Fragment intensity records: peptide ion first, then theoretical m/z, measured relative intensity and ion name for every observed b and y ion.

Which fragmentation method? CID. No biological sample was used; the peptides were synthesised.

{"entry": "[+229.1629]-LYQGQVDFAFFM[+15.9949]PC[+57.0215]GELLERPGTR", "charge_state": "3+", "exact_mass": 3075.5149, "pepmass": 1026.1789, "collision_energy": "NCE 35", "mz_array": [430.24,918.52,1033.55,1222.08,1251.66,1324.15,1367.64,1451.71], "intensity_array": [0.250,0.750,1.000,0.250,0.250,0.500,1.000,0.250], "ion": ["y4","b6","b7","y21^2","b9","b20^2","y23^2","b23^2"]}

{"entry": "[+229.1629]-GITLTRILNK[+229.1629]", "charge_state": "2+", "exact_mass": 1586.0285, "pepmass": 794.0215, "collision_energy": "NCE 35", "mz_array": [287.19,376.28,400.28,436.28,487.32,490.32,492.82,501.32,543.86,549.37,594.39,603.40,606.39,614.41,650.93,715.46,716.49,871.56,872.59,973.64,984.64,1086.72,1097.72,1187.77,1211.77,1300.85], "intensity_array": [0.162,0.456,0.250,0.059,0.015,0.309,0.029,0.206,0.074,0.059,0.074,0.323,0.427,0.132,0.074,0.706,1.000,0.265,0.206,0.177,0.103,0.162,0.235,0.397,0.382,0.074], "ion": ["b1","y1","b2","b6^2","y6^2","y2","b7^2","b3","y7^2","b8^2","y8^2","y3","b9^2","b4","y9^2","b5","y4","b6","y5","y6","b7","y7","b8","y8","b9","y9"]}

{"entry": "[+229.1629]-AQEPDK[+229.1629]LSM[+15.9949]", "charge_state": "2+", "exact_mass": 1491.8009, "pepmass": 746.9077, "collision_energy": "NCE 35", "mz_array": [301.21,429.27,558.31,564.33,620.87,655.36,664.38,723.43,770.39,935.51], "intensity_array": [0.167,0.167,0.667,0.333,0.667,0.333,0.667,0.667,1.000,0.500], "ion": ["b1","b2","b3","b6^2","b7^2","b4","b8^2","y4","b5","y6"]}

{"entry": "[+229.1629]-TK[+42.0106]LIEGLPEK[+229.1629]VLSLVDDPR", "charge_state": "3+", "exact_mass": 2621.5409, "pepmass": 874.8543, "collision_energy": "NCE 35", "mz_array": [272.17,614.41,727.49,798.96,805.50,855.03,856.53,911.58,913.56,955.09,1011.63,1026.64,1061.17,1118.68,1176.20], "intensity_array": [0.170,0.010,0.020,0.010,0.020,0.040,0.050,0.040,0.020,0.020,0.020,0.050,0.070,0.200,1.000], "ion": ["y2","b3","b4","y12^2","b10^2","b11^2","b5","b12^2","b6","b13^2","b14^2","b7","b15^2","b16^2","b17^2"]}

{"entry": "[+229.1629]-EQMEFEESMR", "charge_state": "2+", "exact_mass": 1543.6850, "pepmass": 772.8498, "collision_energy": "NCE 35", "mz_array": [306.16,359.21,393.19,464.20,487.27,522.23,529.72,618.31,651.28,747.35,798.35,894.42,927.39,1023.47,1058.43,1152.51,1186.49,1239.54,1370.58], "intensity_array": [0.050,0.410,0.450,0.020,0.340,0.540,0.020,0.320,0.100,1.000,0.660,0.470,0.270,0.860,0.290,0.700,0.390,0.320,0.210], "ion": ["y2","b1","y3","y7^2","b2","y4","y8^2","b3","y5","b4","y6","b5","y7","b6","y8","b7","y9","b8","b9"]}

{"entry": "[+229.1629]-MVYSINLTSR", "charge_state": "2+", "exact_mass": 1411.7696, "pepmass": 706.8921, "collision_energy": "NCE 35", "mz_array": [262.15,361.21,363.20,460.28,476.28,477.26,526.79,590.33,623.34,710.37,790.44,823.46,937.50,953.51,1050.59,1052.57,1151.63,1238.67], "intensity_array": [0.030,0.680,0.040,0.570,0.090,0.020,0.010,0.140,0.410,0.250,0.420,0.310,0.570,1.000,0.270,0.840,0.130,0.100], "ion": ["y2","b1","y3","b2","y4","y8^2","y9^2","y5","b3","b4","y7","b5","b6","y8","b7","y9","b8","b9"]}

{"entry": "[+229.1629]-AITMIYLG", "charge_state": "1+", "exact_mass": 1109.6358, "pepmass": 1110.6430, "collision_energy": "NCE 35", "mz_array": [414.29,515.34,646.38,697.36,759.46,810.44,922.53,1035.61], "intensity_array": [0.050,0.110,0.260,0.020,0.490,0.030,0.700,1.000], "ion": ["b2","b3","b4","y6","b5","y7","b6","b7"]}

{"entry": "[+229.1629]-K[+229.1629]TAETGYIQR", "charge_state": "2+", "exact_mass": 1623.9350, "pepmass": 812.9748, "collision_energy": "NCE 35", "mz_array": [303.18,416.26,495.31,523.82,579.32,587.43,605.35,636.35,661.89,688.48,725.92,737.39,759.51,866.44,888.56,937.47,989.60,1038.52,1046.62,1209.69,1322.77,1450.83], "intensity_array": [0.030,0.040,0.060,0.310,0.050,0.390,0.820,0.130,0.370,0.130,0.510,1.000,0.170,0.090,0.800,0.210,0.100,0.610,0.110,0.320,0.280,0.400], "ion": ["y2","y3","b5^2","b6^2","y4","b1","b7^2","y5","b8^2","b2","b9^2","y6","b3","y7","b4","y8","b5","y9","b6","b7","b8","b9"]}

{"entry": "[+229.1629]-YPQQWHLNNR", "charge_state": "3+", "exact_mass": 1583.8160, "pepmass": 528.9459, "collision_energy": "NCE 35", "mz_array": [175.12,289.16,327.18,393.23,403.20,420.22,484.25,490.29,516.29,535.27,548.28,591.82,596.80,618.34,648.84,653.35,705.86,746.40,839.43,932.48,967.49], "intensity_array": [0.040,0.020,0.420,0.400,0.410,0.180,0.040,0.040,0.940,0.240,0.020,0.190,0.240,0.410,0.140,1.000,0.130,0.680,0.290,0.340,0.050], "ion": ["y1","y2","y5^2","b1","y3","y6^2","y7^2","b2","y4","b6^2","y8^2","b7^2","y9^2","b3","b8^2","y5","b9^2","b4","y6","b5","y7"]}